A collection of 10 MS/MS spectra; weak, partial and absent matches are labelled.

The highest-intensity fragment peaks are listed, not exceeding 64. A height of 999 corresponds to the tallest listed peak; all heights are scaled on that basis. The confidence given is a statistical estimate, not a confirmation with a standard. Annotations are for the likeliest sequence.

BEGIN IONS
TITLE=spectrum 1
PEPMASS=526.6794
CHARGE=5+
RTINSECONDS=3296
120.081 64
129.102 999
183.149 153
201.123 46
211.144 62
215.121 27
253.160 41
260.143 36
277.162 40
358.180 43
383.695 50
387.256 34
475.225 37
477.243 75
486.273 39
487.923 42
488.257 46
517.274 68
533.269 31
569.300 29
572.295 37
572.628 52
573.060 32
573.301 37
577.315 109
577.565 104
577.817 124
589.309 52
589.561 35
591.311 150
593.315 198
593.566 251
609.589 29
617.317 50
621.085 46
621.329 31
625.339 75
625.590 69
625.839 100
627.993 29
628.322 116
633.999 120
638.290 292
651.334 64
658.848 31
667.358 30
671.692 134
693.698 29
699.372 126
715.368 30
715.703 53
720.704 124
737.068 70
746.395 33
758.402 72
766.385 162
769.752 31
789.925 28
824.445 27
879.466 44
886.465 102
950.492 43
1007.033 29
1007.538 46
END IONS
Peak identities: {"260.143": "b2", "358.180": "PLM[Oxidation] internal", "383.695": "y6²⁺", "475.225": "y4", "486.273": "KPLM[Oxidation] internal", "591.311": "y15³⁺", "617.317": "b5", "633.999": "y16³⁺", "638.290": "y5", "671.692": "y17³⁺", "720.704": "y18³⁺", "758.402": "y19³⁺", "766.385": "y6", "879.466": "y7", "886.465": "y15²⁺", "950.492": "y16²⁺", "1007.033": "y17²⁺", "1007.538": "y17²⁺ iso1"}
Proposed peptide: MKPLM[Oxidation]LQGHERAITQIKYNREG
Certainty: 0.50
Other possibilities: M[Oxidation]KPLMLQGHERAITQIKYNREG [0.45]
Localization is not certain.

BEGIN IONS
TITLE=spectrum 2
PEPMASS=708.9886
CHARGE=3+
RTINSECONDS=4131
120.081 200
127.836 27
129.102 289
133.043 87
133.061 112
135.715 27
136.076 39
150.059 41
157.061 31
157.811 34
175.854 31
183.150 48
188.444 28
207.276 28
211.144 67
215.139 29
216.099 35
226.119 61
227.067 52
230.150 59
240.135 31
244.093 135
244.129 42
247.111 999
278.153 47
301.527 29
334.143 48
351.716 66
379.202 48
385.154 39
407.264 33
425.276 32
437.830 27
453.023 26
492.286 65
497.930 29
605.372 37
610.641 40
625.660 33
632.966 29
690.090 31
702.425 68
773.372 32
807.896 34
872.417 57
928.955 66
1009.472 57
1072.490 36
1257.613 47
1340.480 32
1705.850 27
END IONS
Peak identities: {"120.081": "imm F", "150.059": "y1", "216.099": "a2", "227.067": "b2-NH3", "244.093": "b2", "247.111": "y2", "334.143": "y3", "1072.490": "b10"}
Proposed peptide: DQGGEQSLKEGGVGASGFSSPM
Certainty: 0.60
Other possibilities: something else [0.40]

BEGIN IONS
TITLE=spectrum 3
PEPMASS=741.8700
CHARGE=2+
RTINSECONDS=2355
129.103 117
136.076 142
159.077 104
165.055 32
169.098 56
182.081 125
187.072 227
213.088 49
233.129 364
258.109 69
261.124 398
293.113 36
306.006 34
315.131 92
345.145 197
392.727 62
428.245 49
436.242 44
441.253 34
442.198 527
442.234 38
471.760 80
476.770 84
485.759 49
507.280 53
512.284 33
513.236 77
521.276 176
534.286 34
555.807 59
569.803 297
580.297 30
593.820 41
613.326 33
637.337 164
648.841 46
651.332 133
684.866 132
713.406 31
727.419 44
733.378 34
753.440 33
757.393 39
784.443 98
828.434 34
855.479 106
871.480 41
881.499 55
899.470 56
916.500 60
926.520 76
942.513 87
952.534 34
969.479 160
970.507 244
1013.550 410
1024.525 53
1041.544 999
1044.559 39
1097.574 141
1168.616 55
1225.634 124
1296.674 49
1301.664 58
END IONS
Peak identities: {"136.076": "imm Y", "159.077": "a2", "169.098": "AP internal", "182.081": "y1", "187.072": "b2", "233.129": "PY-CO internal", "258.109": "b3", "261.124": "PY internal", "315.131": "b4", "345.145": "y2", "442.198": "y3", "485.759": "b11²⁺", "513.236": "y4", "521.276": "b12²⁺", "569.803": "b13²⁺", "613.326": "y12²⁺", "648.841": "y13²⁺", "651.332": "b14²⁺", "757.393": "b8", "828.434": "b9", "871.480": "a10", "899.470": "b10", "942.513": "a11", "969.479": "y9", "970.507": "b11", "1013.550": "a12", "1024.525": "b12-NH3", "1041.544": "b12", "1097.574": "y10", "1168.616": "y11", "1225.634": "y12", "1296.674": "y13", "1301.664": "b14"}
Proposed peptide: DAAGAKSRAAAAPYY
Certainty: 0.99
Other possibilities: -

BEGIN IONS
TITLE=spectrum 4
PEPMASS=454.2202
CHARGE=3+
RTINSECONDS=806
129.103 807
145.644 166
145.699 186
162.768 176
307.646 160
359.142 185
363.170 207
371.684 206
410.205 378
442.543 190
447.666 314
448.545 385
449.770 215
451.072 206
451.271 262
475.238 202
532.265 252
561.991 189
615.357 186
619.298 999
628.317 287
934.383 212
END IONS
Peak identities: {"363.170": "b6-NH3²⁺", "371.684": "b6²⁺", "448.545": "precursor-NH3³⁺", "475.238": "y3", "532.265": "y4", "619.298": "y5", "628.317": "b5"}
Proposed peptide: DNRNKNSGNWR
Certainty: 0.90
Other possibilities: -

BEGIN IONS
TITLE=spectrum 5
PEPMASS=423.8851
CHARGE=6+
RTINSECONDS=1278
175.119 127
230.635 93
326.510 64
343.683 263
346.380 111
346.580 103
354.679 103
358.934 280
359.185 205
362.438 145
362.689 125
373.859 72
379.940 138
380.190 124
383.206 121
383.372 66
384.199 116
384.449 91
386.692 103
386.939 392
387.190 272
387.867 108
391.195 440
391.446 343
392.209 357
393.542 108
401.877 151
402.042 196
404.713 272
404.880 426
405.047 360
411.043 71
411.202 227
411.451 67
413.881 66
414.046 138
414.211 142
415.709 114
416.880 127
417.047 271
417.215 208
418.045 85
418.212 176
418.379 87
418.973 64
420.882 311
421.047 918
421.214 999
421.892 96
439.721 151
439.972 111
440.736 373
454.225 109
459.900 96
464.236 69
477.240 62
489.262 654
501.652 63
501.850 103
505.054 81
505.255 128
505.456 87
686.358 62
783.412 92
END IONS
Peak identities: {"175.119": "y1", "230.635": "y3²⁺", "326.510": "y8³⁺", "343.683": "y5²⁺", "383.206": "y6-H2O²⁺", "387.867": "b8³⁺", "392.209": "y6²⁺", "404.713": "y18⁶⁺", "404.880": "y18⁶⁺ iso1", "405.047": "y18⁶⁺ iso2", "420.882": "precursor-H2O⁶⁺", "421.047": "precursor-NH3⁶⁺", "421.214": "precursor-NH3⁶⁺ iso1", "440.736": "y7²⁺", "459.900": "y11³⁺", "489.262": "y8²⁺", "686.358": "y5", "783.412": "y6"}
Proposed peptide: DERYRERRDREPPPPERER
Certainty: 0.90
Other possibilities: -

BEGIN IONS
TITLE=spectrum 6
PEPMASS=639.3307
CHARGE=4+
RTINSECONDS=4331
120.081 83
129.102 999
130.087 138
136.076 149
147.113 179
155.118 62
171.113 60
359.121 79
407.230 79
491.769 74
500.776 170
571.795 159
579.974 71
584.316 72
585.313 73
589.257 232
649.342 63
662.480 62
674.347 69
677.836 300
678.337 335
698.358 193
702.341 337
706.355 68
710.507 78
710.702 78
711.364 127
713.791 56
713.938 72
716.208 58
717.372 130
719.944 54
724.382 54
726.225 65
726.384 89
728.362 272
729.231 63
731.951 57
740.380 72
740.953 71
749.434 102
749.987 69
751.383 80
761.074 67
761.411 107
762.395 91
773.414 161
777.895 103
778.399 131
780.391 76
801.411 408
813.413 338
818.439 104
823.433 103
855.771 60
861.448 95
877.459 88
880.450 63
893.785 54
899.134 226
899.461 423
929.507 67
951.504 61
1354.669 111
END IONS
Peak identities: {"129.102": "y1-H2O", "130.087": "y1-NH3", "136.076": "imm Y", "147.113": "y1", "407.230": "y3", "491.769": "b9-H2O²⁺", "500.776": "b9²⁺", "571.795": "y9²⁺", "585.313": "y15³⁺", "589.257": "b5", "674.347": "a6", "677.836": "y11²⁺", "678.337": "y11²⁺ iso1", "698.358": "b13-NH3²⁺", "702.341": "b6", "728.362": "y12²⁺", "773.414": "a7", "777.895": "y13²⁺", "778.399": "y13²⁺ iso1", "801.411": "b7", "813.413": "y14²⁺", "877.459": "y15²⁺", "929.507": "b8", "1354.669": "y11"}
Proposed peptide: DRSTELVKAVTPDYERISSPYK
Certainty: 0.90
Other possibilities: -

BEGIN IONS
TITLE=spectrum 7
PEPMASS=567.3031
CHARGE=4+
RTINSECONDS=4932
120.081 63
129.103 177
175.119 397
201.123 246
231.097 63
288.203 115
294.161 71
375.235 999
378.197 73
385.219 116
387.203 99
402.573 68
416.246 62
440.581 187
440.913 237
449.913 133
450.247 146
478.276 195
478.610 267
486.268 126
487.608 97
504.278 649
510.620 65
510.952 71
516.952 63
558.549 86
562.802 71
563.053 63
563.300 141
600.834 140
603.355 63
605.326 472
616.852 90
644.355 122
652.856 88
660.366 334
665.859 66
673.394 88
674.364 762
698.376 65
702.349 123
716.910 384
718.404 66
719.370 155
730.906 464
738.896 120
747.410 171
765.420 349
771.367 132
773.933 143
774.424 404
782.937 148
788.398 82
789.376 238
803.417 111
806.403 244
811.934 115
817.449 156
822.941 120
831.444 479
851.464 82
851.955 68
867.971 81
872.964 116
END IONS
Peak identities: {"120.081": "imm F", "175.119": "y1", "201.123": "a2", "231.097": "TE internal", "288.203": "y2", "294.161": "y5-H2O²⁺", "375.235": "y3", "378.197": "b6-H2O²⁺", "385.219": "b3", "387.203": "b6²⁺", "416.246": "RMK internal", "449.913": "b11³⁺", "450.247": "b11³⁺ iso1", "486.268": "y4-H2O", "487.608": "b12³⁺", "504.278": "y4", "562.802": "precursor-H2O⁴⁺", "563.053": "precursor-NH3⁴⁺", "563.300": "precursor-NH3⁴⁺ iso1", "600.834": "b10²⁺", "605.326": "y5", "644.355": "b5", "674.364": "b11²⁺", "702.349": "y6-NH3", "719.370": "y6", "730.906": "b12²⁺", "738.896": "y13-NH3²⁺", "747.410": "y13²⁺", "765.420": "b13-H2O²⁺", "774.424": "b13²⁺", "788.398": "y7-H2O", "789.376": "y7-NH3", "803.417": "y14-NH3²⁺", "806.403": "y7", "811.934": "y14²⁺", "831.444": "b14²⁺", "872.964": "b15-H2O²⁺"}
Proposed peptide: DLRMKEVARTFISNTESIR
Certainty: 0.99
Other possibilities: -

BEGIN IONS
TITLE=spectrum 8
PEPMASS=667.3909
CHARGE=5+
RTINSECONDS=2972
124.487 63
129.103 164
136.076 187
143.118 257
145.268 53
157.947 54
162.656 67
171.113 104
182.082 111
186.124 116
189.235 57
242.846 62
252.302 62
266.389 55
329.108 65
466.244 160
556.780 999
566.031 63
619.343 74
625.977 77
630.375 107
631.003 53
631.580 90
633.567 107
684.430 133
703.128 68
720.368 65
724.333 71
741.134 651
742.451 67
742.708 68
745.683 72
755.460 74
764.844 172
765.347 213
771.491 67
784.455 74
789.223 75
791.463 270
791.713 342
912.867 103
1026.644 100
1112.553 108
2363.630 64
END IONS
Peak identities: {"136.076": "imm Y", "143.118": "a2", "171.113": "b2", "182.082": "y1", "186.124": "GK internal", "556.780": "y8²⁺", "630.375": "PFTRK internal", "720.368": "y11²⁺", "741.134": "b22³⁺", "755.460": "b16²⁺", "1112.553": "y8"}
Proposed peptide: AVGKNKGLSKGGKKGVKKKIVDPFTRKDWY
Certainty: 0.60
Other possibilities: something else [0.40]

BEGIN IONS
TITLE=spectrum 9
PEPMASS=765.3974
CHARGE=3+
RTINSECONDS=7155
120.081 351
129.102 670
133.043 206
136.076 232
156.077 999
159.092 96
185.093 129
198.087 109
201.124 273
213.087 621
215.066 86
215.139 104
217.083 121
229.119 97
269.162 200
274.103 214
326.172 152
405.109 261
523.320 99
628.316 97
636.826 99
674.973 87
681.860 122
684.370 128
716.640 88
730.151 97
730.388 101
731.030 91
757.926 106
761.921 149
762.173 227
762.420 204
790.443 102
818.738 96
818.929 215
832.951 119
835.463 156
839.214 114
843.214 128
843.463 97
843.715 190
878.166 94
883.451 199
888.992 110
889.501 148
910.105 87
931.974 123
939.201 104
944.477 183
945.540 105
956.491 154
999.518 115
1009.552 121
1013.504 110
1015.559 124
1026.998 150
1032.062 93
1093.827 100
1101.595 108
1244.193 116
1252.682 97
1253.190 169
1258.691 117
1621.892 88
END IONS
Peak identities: {"120.081": "imm F", "133.043": "imm C(cam)", "136.076": "imm Y", "156.077": "y1", "217.083": "a2", "269.162": "y2", "405.109": "b3", "818.929": "b13²⁺", "883.451": "b14²⁺", "888.992": "y14²⁺", "889.501": "y14²⁺ iso1", "931.974": "b15²⁺", "945.540": "y15²⁺", "1013.504": "b16²⁺"}
Proposed peptide: DEC[Carbamidomethyl]ILHFLRLPIEEPYLH
Certainty: 0.90
Other possibilities: -

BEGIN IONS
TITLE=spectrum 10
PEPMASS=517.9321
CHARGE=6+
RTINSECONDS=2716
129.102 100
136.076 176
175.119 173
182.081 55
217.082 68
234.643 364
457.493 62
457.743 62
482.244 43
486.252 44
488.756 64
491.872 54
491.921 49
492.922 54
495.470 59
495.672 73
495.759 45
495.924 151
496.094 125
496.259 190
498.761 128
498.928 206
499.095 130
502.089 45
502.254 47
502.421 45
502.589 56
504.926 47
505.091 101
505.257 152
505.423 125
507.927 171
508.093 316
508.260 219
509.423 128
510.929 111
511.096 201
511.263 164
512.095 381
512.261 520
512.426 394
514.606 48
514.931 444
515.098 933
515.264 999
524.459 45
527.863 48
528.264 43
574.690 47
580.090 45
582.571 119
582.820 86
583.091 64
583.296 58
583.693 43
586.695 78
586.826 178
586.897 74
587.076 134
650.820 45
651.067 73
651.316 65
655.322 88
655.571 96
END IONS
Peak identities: {"136.076": "imm Y", "175.119": "y1", "217.082": "a2", "234.643": "y3²⁺", "498.761": "y22⁶⁺", "498.928": "y22⁶⁺ iso1", "499.095": "y22⁶⁺ iso2", "514.606": "y12³⁺", "514.931": "precursor-H2O⁶⁺", "515.098": "precursor-NH3⁶⁺", "515.264": "precursor-NH3⁶⁺ iso1", "583.296": "y4"}
Proposed peptide: DERYRERRDREPPPPERERDHRR
Certainty: 0.60
Other possibilities: something else [0.40]

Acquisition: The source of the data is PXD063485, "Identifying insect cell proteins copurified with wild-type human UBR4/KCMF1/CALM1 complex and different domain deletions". Material from Trichoplusia ni was analysed. Sample conditions: strain: High Five cells; material: purified recombinant human UBR4/KCMF1/CALM1 complex with copurified insect proteins; extract: HisTrap affinity and size-exclusion purification. Cleaved with Asp-N. Measured on Orbitrap Exploris 480 (HCD).